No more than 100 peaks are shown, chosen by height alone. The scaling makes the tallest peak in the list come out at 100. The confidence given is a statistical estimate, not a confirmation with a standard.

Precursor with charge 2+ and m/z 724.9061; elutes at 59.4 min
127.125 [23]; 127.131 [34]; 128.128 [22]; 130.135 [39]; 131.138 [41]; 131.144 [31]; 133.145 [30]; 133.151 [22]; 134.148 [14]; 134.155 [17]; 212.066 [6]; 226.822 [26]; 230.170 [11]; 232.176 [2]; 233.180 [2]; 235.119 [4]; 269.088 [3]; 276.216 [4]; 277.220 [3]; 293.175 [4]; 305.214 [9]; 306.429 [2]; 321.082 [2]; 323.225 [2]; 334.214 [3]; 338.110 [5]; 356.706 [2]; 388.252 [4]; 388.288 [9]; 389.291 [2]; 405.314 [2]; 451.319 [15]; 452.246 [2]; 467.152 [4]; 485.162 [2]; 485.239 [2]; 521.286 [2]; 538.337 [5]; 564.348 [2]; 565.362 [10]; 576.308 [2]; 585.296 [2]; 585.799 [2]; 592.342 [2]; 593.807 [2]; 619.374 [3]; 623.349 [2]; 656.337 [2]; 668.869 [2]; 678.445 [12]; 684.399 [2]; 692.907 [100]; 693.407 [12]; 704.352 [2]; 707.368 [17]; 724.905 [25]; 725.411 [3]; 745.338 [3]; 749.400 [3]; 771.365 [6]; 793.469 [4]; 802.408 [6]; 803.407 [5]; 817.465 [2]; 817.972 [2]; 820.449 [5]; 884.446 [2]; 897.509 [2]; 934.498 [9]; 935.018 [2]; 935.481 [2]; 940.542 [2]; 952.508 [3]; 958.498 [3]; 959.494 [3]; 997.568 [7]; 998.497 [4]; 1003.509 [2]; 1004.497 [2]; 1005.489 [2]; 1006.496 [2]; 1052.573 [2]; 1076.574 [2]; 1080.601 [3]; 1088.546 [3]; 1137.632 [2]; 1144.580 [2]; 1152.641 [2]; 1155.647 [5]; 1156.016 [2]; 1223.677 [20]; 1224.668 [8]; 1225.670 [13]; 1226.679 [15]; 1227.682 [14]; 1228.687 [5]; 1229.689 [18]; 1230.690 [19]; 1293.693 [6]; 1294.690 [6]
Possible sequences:
1. (+304.21)-M(+15.99)GFDLNK(+304.21) | 90%
Modified residues: a TMTpro tag on the N-terminus, oxidation on M1 and a TMTpro tag on K7; Chemical formula: C52[13C]14H107N11[15N]4O18S; Calculated mass: 1447.7990 Da; Precursor error: -1.0 ppm; Bonds covered: 6 of 6; From protein: Restriction endonuclease type I HsdR N-terminal domain-containing protein (Bd2673, Q6MJU5); Organism: Bdellovibrio bacteriovorus; Observed mass: 1447.798 Da; Stretches of unproven order: none
Fragment ions: 692.907 -> precursor-64^2, 131.138 -> reporter, 130.135 -> reporter, 127.131 -> reporter, 131.144 -> reporter, 133.145 -> reporter, 724.905 -> precursor^2, 127.125 -> reporter, 128.128 -> reporter, 133.151 -> reporter, 134.155 -> reporter, 707.368 -> b4-64, 451.319 -> y1, 134.148 -> reporter, 693.407 -> precursor-64^2 isotope, 678.445 -> y3, 565.362 -> y2, 305.214 -> cleaved tag, 934.498 -> b6-64, 997.568 -> y6, 771.365 -> b4, 820.449 -> b5-64, 793.469 -> y4, 998.497 -> b6, 725.411 -> precursor^2 isotope, 452.246 -> b1, 940.542 -> y5, 592.342 -> b3-64, 884.446 -> b5, 656.337 -> b3

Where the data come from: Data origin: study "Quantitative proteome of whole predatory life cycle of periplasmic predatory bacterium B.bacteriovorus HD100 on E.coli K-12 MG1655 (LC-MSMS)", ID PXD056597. The sample derives from Bdellovibrio bacteriovorus HD100. Recorded for this sample: strain: HD100 and K-12 MG1655; material: cell pellet; genotype: wild type; medium: Ca/HEPES buffer. Proteins were digested with trypsin. Instrument of acquisition: Orbitrap Fusion Lumos.